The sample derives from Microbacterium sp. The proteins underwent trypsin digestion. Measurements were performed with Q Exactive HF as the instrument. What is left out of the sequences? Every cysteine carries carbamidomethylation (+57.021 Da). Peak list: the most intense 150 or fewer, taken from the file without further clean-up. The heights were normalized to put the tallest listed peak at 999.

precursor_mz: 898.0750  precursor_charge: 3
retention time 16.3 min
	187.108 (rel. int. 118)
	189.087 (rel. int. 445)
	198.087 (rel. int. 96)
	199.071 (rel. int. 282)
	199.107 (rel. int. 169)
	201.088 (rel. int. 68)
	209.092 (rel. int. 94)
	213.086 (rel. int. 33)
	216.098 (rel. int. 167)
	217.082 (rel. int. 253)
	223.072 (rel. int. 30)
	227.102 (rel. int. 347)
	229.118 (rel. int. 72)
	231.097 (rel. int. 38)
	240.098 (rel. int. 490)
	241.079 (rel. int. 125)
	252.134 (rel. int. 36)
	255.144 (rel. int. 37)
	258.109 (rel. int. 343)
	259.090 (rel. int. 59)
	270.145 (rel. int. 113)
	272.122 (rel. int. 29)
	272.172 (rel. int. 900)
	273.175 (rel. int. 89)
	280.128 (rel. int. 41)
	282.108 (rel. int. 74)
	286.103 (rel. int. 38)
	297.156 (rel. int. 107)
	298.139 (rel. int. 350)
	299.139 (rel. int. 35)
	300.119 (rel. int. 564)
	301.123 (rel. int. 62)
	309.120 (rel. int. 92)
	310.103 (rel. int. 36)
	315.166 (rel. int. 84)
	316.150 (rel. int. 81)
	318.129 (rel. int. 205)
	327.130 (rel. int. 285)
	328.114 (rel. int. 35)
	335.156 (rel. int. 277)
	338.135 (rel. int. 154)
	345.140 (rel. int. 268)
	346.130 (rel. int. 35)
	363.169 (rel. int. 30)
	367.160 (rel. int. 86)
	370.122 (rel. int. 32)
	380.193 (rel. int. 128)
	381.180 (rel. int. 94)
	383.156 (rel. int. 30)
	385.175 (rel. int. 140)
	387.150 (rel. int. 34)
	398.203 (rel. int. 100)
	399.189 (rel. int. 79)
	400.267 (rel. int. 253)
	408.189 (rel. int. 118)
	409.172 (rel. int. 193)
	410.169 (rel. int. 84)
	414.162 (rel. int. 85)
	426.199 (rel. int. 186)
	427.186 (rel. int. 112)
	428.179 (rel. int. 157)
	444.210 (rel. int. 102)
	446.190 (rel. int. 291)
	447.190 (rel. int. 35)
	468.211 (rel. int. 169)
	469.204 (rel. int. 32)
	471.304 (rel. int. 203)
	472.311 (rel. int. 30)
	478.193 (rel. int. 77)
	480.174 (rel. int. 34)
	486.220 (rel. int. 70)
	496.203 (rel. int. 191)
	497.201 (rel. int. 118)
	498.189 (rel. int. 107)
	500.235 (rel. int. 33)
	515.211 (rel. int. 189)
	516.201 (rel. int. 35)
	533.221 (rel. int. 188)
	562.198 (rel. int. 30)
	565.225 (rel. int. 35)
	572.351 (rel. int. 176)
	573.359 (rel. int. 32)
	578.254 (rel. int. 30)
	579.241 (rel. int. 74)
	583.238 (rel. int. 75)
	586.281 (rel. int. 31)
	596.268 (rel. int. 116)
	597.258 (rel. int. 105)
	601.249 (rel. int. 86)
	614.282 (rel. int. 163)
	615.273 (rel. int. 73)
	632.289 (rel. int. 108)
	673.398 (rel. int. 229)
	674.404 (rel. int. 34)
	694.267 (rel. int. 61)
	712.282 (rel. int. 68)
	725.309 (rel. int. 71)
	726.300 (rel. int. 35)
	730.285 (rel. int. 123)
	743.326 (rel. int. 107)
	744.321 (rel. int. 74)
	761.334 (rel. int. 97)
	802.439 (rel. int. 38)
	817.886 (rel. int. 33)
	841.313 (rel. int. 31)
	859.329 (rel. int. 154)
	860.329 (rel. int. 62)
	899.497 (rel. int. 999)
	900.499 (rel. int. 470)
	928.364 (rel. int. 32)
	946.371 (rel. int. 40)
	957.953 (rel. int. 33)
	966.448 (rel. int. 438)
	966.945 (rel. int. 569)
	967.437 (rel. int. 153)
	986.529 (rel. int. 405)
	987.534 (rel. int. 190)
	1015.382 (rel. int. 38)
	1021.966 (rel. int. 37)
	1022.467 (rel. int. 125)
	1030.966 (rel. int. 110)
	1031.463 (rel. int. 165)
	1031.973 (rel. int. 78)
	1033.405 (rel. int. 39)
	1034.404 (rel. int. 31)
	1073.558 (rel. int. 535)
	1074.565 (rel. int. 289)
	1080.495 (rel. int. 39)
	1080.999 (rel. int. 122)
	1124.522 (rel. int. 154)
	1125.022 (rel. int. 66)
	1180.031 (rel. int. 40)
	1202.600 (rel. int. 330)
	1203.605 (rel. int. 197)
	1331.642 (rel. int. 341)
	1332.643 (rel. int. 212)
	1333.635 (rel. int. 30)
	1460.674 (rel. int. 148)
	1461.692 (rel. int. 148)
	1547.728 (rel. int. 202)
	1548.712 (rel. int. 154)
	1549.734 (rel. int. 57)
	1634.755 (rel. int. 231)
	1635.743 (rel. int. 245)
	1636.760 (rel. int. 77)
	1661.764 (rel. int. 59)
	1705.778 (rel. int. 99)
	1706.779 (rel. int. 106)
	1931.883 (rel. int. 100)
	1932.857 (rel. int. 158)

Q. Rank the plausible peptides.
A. TSEQSVEPEASSEEESSPETTAKPR - 99%

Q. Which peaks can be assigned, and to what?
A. 187.11 internal-SV, 189.09 b2, 198.09 internal-QS-H2O, 199.07 internal-SE-H2O, 199.11 internal-EP-CO, 201.09 internal-EA, 209.09 internal-EP-H2O, 213.09 internal-ET-H2O, 216.10 internal-QS, 217.08 internal-SE, 227.10 internal-EP, 229.12 internal-VE, 231.10 internal-ET, 240.10 internal-EQ-H2O, 255.14 y2-NH3, 258.11 internal-EQ, 272.12 internal-SSP, 272.17 y2, 273.18 y2+i, 280.13 internal-PEA-H2O, 297.16 internal-QSV-H2O, 298.14 internal-PEA, 300.12 b3-H2O, 301.12 b3-H2O+i, 315.17 internal-QSV, 316.15 internal-SVE, 318.13 b3, 327.13 internal-SEQ-H2O, 345.14 internal-SEQ, 385.18 internal-PEAS, 400.27 y3, 428.18 b4-H2O, 444.21 internal-EQSV, 446.19 b4, 447.19 b4+i, 471.30 y4, 472.31 y4+i, 500.24 internal-PETTA, 515.21 b5-H2O, 533.22 b5, 572.35 y5, 573.36 y5+i, 601.25 internal-PEASSE, 614.28 b6-H2O, 632.29 b6, 673.40 y6, 674.40 y6+i, 743.33 b7-H2O, 761.33 b7, 802.44 y7, 817.89 y15^2, 966.45 y18^2, 966.95 y18^2+i, 986.53 y9, 987.53 y9+i, 1021.97 y19-H2O^2, 1030.97 y19^2, 1031.46 y19^2+i, 1031.97 y19^2+2i, 1073.56 y10, 1074.57 y10+i, 1080.50 y20^2, 1202.60 y11, 1203.61 y11+i, 1331.64 y12, 1332.64 y12+i, 1333.64 y12+2i, 1460.67 y13, 1547.73 y14, 1634.76 y15, 1705.78 y16, 1706.78 y16+i, 1931.88 y18

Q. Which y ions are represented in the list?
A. y2, y3, y4, y5, y6, y7, y9, y10, y11, y12, y13, y14, y15, y16, y18, y19 and y20.